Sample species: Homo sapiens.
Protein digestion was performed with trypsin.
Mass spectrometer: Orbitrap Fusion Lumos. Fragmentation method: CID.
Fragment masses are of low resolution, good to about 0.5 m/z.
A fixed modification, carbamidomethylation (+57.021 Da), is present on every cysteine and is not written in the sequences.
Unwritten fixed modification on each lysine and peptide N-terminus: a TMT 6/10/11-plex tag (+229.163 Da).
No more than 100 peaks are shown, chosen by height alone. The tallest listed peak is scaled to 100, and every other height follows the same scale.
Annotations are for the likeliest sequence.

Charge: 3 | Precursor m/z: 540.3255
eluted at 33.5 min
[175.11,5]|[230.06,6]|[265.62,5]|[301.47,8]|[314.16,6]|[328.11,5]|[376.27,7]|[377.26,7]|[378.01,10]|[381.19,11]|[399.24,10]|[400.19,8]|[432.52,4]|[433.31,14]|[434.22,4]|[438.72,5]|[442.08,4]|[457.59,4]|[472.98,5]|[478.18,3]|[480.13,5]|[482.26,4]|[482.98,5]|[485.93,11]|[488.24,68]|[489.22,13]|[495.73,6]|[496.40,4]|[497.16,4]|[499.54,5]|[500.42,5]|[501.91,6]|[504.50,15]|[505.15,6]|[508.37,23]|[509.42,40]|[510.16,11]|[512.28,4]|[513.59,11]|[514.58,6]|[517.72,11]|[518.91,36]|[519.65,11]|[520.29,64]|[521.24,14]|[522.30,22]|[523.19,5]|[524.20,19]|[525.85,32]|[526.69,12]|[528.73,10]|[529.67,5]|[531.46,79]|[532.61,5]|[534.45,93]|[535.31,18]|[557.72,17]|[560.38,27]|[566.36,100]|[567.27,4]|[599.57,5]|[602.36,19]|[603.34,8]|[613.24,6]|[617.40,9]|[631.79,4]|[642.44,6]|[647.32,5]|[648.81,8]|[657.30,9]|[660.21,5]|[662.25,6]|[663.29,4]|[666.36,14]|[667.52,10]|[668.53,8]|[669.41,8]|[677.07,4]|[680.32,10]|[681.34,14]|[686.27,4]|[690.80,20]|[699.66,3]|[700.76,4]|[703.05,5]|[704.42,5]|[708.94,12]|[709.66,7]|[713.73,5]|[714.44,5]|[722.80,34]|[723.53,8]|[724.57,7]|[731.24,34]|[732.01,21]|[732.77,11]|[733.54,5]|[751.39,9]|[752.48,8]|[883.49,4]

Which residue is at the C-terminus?
Arginine, symbol R.

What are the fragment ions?
y1 175.11
y4 488.24
y4 isotope 489.22
prec-H2O+++ 534.45
b6++ 566.36
b3 602.36
y9++ 617.40
b8++ 666.36
b9++ 722.80

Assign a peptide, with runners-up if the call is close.
RTDKGDLSLR
Confidence: 99%

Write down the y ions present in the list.
y1, y4 and y9.

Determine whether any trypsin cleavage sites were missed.
Missed after R1 and K4; count 2.